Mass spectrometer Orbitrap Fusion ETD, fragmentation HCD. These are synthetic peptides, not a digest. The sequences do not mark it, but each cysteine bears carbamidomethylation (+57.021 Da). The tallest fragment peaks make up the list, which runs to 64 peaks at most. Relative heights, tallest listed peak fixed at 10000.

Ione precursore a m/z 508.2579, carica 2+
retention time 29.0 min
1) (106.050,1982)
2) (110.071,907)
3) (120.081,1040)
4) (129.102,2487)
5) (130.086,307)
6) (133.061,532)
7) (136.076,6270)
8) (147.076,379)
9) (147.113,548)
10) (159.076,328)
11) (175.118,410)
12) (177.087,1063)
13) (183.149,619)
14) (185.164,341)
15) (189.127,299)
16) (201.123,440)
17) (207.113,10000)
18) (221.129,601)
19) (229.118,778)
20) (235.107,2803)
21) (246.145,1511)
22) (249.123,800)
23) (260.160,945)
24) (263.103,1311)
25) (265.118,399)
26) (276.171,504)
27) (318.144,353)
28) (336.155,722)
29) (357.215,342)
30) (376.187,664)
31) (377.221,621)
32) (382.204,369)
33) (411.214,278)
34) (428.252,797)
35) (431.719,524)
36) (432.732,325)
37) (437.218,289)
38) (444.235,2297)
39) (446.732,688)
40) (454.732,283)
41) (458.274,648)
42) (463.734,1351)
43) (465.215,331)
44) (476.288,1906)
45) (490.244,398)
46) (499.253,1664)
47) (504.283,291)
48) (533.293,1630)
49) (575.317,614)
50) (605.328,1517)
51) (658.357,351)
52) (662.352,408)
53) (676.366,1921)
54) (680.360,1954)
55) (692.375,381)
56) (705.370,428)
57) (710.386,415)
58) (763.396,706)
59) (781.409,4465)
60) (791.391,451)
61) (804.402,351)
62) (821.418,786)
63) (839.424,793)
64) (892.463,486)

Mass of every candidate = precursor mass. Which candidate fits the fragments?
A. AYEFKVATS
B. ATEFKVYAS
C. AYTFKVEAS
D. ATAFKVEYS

Option C: AYTFKVEAS.

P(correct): 99%
Assignments:
207.113 → a2
136.076 → Imm-Y
781.409 → y7
235.107 → b2
106.050 → y1
680.360 → y6
476.288 → internal TFKV
499.253 → p-H2O²⁺
533.293 → y5
463.734 → y8-H2O²⁺
177.087 → y2
120.081 → Imm-F
249.123 → internal TF
428.252 → internal KVEA
839.424 → b7
821.418 → b7-H2O
229.118 → internal VE
336.155 → b3
763.396 → y7-H2O
446.732 → b8-H2O²⁺
377.221 → internal TFK
221.129 → internal TF-CO
276.171 → internal FK
892.463 → b8-H2O
201.123 → internal VE-CO
710.386 → b6
662.352 → y6-H2O
265.118 → internal YT
692.375 → b6-H2O
382.204 → y7-H2O²⁺
318.144 → b3-H2O
357.215 → internal KVE
465.215 → b4-H2O
159.076 → y2-H2O
504.283 → internal FKVE
411.214 → b7-H2O²⁺